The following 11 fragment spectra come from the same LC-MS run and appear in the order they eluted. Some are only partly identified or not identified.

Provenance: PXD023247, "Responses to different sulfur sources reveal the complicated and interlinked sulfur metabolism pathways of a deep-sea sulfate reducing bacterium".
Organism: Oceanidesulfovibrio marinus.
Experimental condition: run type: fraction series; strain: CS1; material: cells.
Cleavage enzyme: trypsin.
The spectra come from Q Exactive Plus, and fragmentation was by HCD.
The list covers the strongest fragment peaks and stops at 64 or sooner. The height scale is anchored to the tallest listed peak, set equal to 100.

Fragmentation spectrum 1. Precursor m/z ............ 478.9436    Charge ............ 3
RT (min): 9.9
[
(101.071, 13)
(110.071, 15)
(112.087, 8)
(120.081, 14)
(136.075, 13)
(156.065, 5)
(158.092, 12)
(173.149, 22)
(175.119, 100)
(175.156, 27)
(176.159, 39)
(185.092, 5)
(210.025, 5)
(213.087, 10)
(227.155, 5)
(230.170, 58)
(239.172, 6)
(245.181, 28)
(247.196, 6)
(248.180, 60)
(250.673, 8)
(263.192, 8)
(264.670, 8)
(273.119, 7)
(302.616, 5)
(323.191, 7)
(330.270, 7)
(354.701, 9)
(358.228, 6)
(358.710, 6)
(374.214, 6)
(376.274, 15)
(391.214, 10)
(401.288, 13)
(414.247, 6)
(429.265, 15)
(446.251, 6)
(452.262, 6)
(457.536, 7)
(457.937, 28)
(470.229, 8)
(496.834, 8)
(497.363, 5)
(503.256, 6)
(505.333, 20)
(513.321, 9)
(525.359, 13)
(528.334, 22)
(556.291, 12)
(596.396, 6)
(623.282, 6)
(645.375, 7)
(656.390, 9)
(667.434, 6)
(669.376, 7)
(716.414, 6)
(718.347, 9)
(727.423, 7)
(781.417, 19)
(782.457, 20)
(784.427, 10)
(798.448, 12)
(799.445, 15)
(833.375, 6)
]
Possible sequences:
1. (tmt)-QMRADDLK(tmt) - about even, 50%
Interpreted peaks: imm(Q) 101.071 | imm(R-NH3) 112.087 | cleaved tag 230.170 | y2++ 245.181 | b3++ 323.191 | b1 358.228 | b4++ 358.710 | y1 376.274 | b3 645.375 | b4 716.414

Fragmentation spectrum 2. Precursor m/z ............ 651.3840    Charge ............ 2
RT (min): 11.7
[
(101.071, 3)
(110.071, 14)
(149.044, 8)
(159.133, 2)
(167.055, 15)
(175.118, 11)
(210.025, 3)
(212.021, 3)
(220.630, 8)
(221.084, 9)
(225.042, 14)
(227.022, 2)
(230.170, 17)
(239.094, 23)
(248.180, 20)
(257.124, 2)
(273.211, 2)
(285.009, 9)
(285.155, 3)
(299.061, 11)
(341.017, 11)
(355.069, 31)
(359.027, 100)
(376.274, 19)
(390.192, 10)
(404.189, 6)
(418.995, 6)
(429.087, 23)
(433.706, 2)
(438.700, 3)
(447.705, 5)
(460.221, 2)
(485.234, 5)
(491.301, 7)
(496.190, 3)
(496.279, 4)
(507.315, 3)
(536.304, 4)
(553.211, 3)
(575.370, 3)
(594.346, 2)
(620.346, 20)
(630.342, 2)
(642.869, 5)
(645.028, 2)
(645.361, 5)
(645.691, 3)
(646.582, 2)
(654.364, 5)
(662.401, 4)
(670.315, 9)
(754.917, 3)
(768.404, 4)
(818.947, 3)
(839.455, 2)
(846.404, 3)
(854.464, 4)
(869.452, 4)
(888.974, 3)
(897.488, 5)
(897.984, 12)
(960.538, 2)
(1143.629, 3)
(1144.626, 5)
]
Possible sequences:
1. (tmt)-GGATNGPAAK(tmt) - less likely, 35%
Interpreted peaks: cleaved tag 230.170 | y1 376.274 | b5 630.342 | prec-NH3++ 642.869

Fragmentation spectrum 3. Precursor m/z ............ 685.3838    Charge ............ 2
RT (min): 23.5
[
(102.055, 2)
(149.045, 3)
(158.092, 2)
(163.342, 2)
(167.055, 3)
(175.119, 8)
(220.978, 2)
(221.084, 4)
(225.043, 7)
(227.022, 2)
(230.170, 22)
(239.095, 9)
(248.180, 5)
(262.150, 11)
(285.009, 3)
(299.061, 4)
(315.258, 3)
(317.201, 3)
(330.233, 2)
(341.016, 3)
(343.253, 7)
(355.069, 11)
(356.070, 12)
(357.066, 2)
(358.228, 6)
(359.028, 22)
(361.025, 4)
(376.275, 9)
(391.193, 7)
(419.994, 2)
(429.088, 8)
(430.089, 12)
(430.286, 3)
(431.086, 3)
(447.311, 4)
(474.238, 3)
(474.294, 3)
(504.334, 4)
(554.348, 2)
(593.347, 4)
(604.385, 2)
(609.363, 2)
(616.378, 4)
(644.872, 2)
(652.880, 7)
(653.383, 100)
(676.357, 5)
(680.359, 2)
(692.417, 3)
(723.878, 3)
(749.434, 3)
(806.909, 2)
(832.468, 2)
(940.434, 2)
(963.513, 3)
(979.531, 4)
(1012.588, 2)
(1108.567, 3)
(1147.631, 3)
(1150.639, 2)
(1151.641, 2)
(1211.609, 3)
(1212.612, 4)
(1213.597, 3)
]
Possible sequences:
1. (tmt)-LMM(ox)ASNTK(tmt) - highly likely, 85%
Theoretical neutral mass: 1368.7511 Da
Precursor error: +1.4 ppm
Backbone bonds with an ion: 4 of 7
Protein match: C4-type zinc ribbon domain-containing protein (DQK91_07110, A0A6P1ZM74)
Interpreted peaks: cleaved tag 230.170 | a1 315.258 | b1 343.253 | y1 376.275 | b2 474.294 | a3 593.347 | prec-CH4SO++ 653.383 | y5 749.434 | y6-CH4SO 832.468 | y7-CH4SO 963.513

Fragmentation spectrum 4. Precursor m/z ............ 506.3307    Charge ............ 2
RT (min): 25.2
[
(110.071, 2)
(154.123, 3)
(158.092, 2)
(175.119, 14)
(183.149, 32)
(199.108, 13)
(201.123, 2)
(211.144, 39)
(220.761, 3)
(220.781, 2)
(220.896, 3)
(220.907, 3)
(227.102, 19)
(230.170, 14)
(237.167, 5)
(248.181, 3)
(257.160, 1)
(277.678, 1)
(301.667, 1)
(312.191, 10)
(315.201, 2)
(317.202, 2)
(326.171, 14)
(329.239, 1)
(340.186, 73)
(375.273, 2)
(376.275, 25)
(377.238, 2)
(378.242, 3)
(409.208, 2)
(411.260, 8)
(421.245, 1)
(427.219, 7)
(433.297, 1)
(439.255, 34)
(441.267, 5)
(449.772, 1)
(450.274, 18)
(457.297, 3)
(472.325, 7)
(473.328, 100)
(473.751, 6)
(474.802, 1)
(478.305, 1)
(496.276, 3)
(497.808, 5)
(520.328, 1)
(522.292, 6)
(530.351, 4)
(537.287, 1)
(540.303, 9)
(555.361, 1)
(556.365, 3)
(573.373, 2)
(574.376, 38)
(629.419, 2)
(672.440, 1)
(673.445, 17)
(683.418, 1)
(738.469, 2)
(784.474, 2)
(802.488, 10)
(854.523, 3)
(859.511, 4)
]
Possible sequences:
1. (tmt)-VQPLAVR - about even, 50%
Interpreted peaks: y1-NH3 158.092 | y1 175.119 | cleaved tag 230.170 | y2-NH3 257.160 | b1 329.239 | b2 457.297 | y5 555.361 | y6 683.418 | b5 738.469

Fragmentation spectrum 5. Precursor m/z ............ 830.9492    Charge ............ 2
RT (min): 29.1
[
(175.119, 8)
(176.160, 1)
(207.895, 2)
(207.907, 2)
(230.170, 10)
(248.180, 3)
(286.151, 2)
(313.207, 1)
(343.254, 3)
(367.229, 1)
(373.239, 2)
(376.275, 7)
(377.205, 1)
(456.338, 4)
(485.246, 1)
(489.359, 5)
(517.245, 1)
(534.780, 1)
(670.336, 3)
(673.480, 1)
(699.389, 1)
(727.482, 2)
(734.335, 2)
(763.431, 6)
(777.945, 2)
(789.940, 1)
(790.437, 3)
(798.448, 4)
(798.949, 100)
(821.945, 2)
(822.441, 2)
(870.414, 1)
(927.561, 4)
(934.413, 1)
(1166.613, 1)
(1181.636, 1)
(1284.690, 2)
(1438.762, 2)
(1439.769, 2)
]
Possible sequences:
1. (tmt)-M(ox)NQDAEVVLIQR - highly likely, 90%
Theoretical neutral mass: 1659.8817 Da
Precursor error: +1.3 ppm
Backbone bonds with an ion: 4 of 11
Interpreted peaks: y1 175.119 | cleaved tag 230.170 | y2-NH3 286.151 | b1 377.205 | b4-CH4SO 670.336 | y6 727.482 | b4 734.335 | prec-CH4SO++ 798.949 | prec-H2O++ 821.945 | prec-NH3++ 822.441 | b6-CH4SO 870.414 | y8 927.561 | b6 934.413 | b9-CH4SO 1181.636 | y11 1284.690

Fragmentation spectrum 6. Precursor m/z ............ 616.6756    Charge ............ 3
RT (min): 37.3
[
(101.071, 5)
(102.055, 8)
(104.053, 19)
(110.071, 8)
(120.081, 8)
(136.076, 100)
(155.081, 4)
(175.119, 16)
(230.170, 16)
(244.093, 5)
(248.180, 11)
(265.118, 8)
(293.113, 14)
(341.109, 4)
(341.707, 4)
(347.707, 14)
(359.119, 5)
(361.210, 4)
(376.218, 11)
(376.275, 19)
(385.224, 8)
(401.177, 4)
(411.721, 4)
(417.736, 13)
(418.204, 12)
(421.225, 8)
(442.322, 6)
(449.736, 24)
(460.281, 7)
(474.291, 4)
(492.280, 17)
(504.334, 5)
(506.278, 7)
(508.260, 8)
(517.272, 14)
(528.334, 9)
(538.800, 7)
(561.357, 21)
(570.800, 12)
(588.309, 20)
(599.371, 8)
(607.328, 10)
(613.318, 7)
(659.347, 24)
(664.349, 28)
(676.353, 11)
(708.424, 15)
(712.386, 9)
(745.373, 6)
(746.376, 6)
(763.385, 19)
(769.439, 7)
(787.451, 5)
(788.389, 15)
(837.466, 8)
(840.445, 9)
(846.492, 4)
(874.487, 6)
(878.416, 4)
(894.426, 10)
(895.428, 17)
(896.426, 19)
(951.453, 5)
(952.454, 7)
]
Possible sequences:
1. (tmt)-VLHDM(ox)GLEFGQK(tmt) - almost certain, 99%
Theoretical neutral mass: 1847.0017 Da
Precursor error: +1.8 ppm
Backbone bonds with an ion: 9 of 11
Protein match: DNA-directed RNA polymerase subunit alpha (rpoA, A0A6P1ZEJ3)
Interpreted peaks: imm(Q) 101.071 | imm(E) 102.055 | imm(M) 104.053 | imm(H) 110.071 | imm(F) 120.081 | cleaved tag 230.170 | b4++ 347.707 | y1 376.275 | b5++ 421.225 | b2 442.322 | b6++ 449.736 | y2 504.334 | b7++ 506.278 | y3 561.357 | b8++ 570.800 | y4 708.424 | y5 837.466
Looks chimeric with: (tmt)-MLSDSMYEAAVNER [z=3] - y1 175.119 | y3 418.204 | b2 474.291 | y4 517.272 | y5 588.309 | y6 659.347 | b4 676.353 | b5 763.385 | y7 788.389 | b6 894.426 | y8 951.453

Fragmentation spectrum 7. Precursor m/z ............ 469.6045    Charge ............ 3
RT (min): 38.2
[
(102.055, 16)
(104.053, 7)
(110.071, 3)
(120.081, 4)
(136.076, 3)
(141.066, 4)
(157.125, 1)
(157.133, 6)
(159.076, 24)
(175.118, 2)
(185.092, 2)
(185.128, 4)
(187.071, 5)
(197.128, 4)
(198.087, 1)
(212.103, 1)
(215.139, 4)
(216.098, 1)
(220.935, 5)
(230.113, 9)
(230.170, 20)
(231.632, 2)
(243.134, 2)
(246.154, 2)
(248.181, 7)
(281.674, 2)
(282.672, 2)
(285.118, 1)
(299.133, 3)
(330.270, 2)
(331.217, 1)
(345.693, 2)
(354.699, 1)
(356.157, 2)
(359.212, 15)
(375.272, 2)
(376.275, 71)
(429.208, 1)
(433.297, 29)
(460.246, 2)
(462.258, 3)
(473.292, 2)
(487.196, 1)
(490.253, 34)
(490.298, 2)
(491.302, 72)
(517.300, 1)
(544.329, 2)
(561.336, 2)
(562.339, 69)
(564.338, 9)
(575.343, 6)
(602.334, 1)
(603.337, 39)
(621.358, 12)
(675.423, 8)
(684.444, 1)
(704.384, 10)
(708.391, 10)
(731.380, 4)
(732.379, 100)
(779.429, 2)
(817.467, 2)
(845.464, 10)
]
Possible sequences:
1. (tmt)-EMLEIADK(tmt) - almost certain, 99%
Theoretical neutral mass: 1405.7892 Da
Precursor error: +1.7 ppm
Backbone bonds with an ion: 7 of 7
Protein match: Dissimilatory-type sulfite reductase subunit beta (dsrB, A0A6P1ZKV4)
Interpreted peaks: imm(E) 102.055 | imm(M) 104.053 | int. IA-CO 157.133 | int. AD-CO 159.076 | int. IA 185.128 | int. AD 187.071 | int. LE-CO 215.139 | cleaved tag 230.170 | int. LE 243.134 | y2++ 246.154 | y3++ 281.674 | a1 331.217 | b1 359.212 | y1 376.275 | a2 462.258 | y2-H2O 473.292 | b2 490.253 | y2 491.302 | y3-H2O 544.329 | y3 562.339 | a3 575.343 | b3 603.337 | y4 675.423 | a4 704.384 | b4 732.379 | a5 817.467 | b5 845.464

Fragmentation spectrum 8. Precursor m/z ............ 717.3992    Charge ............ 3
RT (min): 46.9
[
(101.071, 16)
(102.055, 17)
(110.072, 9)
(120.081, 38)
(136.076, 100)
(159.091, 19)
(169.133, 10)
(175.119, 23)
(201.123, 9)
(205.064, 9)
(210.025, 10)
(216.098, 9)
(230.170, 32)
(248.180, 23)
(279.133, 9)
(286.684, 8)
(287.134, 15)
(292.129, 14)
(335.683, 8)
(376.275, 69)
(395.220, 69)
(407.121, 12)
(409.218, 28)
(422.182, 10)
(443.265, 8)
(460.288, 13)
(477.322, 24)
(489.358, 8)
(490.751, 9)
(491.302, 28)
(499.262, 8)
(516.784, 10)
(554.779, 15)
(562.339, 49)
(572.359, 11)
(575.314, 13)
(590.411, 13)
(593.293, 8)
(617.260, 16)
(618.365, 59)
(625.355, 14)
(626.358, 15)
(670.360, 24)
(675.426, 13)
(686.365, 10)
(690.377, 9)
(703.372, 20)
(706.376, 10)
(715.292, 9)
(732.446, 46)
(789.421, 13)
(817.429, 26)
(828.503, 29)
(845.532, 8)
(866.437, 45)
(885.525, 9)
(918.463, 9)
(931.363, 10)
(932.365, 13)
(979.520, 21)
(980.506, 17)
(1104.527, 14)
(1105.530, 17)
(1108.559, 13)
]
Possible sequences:
1. (tmt)-STSLPIGM(ox)SDALGIADK(tmt) - almost certain, 99%
Theoretical neutral mass: 2149.1706 Da
Precursor error: +2.4 ppm
Backbone bonds with an ion: 9 of 16
Protein match: glutamate synthase (NADPH) (DQK91_01380, A0A6P1ZLD3)
Interpreted peaks: cleaved tag 230.170 | y1 376.275 | int. GM(ox)SD 407.121 | y2 491.302 | y3 562.339 | int. PIGM(ox)SD 617.260 | b4 618.365 | y4 675.426 | y5 732.446 | b6 828.503 | y6 845.532 | b7 885.525

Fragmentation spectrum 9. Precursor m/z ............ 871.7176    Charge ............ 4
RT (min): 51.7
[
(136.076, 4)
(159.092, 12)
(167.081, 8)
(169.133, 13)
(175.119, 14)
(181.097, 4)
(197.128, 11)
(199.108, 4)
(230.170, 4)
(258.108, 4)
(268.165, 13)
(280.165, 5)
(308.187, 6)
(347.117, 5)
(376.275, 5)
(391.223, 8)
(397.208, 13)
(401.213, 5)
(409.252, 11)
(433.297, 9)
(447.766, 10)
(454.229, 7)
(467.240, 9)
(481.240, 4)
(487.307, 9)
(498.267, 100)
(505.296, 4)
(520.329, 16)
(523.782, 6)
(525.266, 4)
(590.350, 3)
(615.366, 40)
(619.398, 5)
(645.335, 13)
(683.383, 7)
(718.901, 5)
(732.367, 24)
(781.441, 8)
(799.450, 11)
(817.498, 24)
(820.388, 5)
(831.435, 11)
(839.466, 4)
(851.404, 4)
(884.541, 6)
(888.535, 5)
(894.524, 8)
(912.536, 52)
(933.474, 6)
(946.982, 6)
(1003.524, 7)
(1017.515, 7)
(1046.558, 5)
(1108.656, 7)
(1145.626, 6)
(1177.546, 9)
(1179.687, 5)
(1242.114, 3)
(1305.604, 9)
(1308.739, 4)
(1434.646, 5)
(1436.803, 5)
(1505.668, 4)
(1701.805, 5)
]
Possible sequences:
1. (tmt)-ADC(cam)IMILVPDQHQAAIYNEAIAPTVSGK(tmt) - highly likely, 90%
Theoretical neutral mass: 3482.8307 Da
Precursor error: +3.0 ppm
Backbone bonds with an ion: 13 of 27
Protein match: Ketol-acid reductoisomerase (NADP(+)) (ilvC, A0A6P1ZGI2)
Interpreted peaks: imm(Y) 136.076 | cleaved tag 230.170 | y1 376.275 | y6++ 409.252 | y2 433.297 | y3 520.329 | y4 619.398 | y6 817.498 | b5 820.388 | y7 888.535 | b6 933.474 | b15++ 946.982 | b16++ 1003.524 | b7 1046.558 | b8 1145.626 | b20++ 1242.114
Looks chimeric with: (tmt)-ASVQPSLPVAEGAC(cam)WVSFPPER [z=3] - y1 175.119 | y3 401.213 | b3 487.307 | y4 498.267 | b4 615.366 | y5 645.335 | y6 732.367 | b6 799.450 | y7 831.435 | b7 912.536 | y8 1017.515 | b9 1108.656 | y9 1177.546 | b10 1179.687 | y11 1305.604 | b11 1308.739 | y12 1434.646 | b13 1436.803 | y15 1701.805

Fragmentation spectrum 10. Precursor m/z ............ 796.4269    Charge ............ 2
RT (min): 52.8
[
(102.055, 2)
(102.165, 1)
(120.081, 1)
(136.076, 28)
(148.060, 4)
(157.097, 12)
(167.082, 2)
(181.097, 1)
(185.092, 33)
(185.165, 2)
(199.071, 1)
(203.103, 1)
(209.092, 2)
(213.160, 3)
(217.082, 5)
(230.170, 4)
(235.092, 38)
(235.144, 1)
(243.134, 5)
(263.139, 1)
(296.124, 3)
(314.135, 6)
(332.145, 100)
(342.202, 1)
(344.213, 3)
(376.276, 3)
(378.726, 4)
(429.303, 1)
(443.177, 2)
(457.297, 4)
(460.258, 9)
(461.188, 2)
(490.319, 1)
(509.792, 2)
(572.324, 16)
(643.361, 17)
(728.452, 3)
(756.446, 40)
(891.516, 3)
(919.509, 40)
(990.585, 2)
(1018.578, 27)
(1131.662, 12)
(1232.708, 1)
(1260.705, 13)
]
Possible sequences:
1. (tmt)-NLDALYVLEPSE - almost certain, 99%
Theoretical neutral mass: 1590.8344 Da
Precursor error: +3.0 ppm
Backbone bonds with an ion: 11 of 11
Protein match: Hypoxanthine phosphoribosyltransferase (hpt, A0A6P1ZIJ2)
Interpreted peaks: imm(E) 102.055 | imm(Y) 136.076 | y1 148.060 | int. PS-CO 157.097 | int. PS-H2O 167.082 | int. PS 185.092 | int. VL-CO 185.165 | int. VL 213.160 | y2-H2O 217.082 | cleaved tag 230.170 | y2 235.092 | int. YV-CO 235.144 | int. LE 243.134 | int. YV 263.139 | y3-H2O 314.135 | y3 332.145 | int. VLE 342.202 | b1 344.213 | a2 429.303 | y4-H2O 443.177 | b2 457.297 | y4 461.188 | b3 572.324 | b4 643.361 | a5 728.452 | b5 756.446 | a6 891.516 | b6 919.509 | a7 990.585 | b7 1018.578 | b8 1131.662 | a9 1232.708 | b9 1260.705

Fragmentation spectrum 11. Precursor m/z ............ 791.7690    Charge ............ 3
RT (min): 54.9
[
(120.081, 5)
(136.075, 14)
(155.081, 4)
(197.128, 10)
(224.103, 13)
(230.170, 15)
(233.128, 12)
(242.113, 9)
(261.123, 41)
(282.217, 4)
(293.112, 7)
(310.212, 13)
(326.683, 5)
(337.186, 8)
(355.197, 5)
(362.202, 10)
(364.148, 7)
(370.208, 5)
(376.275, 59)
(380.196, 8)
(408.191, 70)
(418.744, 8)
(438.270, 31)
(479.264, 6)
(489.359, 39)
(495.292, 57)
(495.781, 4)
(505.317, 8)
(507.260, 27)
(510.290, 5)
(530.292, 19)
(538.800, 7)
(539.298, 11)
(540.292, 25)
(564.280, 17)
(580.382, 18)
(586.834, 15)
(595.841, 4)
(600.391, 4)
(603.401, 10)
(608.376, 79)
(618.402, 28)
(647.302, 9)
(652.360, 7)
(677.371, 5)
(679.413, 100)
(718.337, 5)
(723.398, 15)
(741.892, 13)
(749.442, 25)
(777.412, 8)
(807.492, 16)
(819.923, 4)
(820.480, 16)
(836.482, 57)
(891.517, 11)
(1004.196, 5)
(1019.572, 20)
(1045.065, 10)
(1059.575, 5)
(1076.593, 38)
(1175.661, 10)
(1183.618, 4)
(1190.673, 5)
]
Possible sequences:
1. (tmt)-HGIDALPGSLYEAAMELK(tmt) - almost certain, 99%
Theoretical neutral mass: 2372.2816 Da
Precursor error: +1.5 ppm
Backbone bonds with an ion: 13 of 17
Interpreted peaks: imm(Y) 136.075 | int. PGS-H2O 224.103 | cleaved tag 230.170 | int. PGS 242.113 | b4++ 326.683 | int. LPGS 355.197 | b5++ 362.202 | int. YEA 364.148 | y1 376.275 | b6++ 418.744 | y2 489.359 | b8++ 495.781 | b9-H2O++ 530.292 | b9++ 539.298 | b10-H2O++ 586.834 | b10++ 595.841 | y3-H2O 600.391 | y3 618.402 | int. PGSLYE 647.302 | b4 652.360 | b11++ 677.371 | b5 723.398 | b12++ 741.892 | y4 749.442 | b13++ 777.412 | y5 820.480 | b6 836.482 | y6 891.517 | b9-H2O 1059.575 | y8 1183.618 | b10 1190.673